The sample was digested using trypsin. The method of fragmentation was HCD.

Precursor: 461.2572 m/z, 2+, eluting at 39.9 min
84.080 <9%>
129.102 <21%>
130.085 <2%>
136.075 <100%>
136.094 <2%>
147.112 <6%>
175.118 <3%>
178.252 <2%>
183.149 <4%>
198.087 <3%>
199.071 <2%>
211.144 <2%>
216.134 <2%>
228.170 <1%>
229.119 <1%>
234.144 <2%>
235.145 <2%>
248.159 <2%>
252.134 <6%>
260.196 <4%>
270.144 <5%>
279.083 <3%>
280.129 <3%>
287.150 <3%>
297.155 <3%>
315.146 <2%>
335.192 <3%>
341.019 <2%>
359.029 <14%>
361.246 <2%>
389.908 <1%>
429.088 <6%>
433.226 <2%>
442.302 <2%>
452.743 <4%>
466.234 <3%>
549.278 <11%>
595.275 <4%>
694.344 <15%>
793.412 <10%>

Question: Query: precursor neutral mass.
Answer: The calculation (m/z − 1.00728) × 2 returns 920.500 Da.

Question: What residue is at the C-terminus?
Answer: It is lysine (K).

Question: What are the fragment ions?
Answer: 147.112 y1 +K, 248.159 y2 +T, 335.192 y3 +S, 466.234 y4 +M, 595.275 y5 +E, 694.344 y6 +V, 793.412 y7 +V, 228.170 b2 +KV, 129.102 y1-H2O, 130.085 y1-NH3, 211.144 b2-NH3, 452.743 precursor-NH3^2+, 84.080 immonium K-NH3

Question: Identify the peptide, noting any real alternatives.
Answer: {"KVVEMSTK": "very high, 99%"}

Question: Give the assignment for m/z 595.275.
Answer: The ion y5 gives the peak at m/z 595.275; it corresponds to the last 5 residues (EMSTK), charge 1+.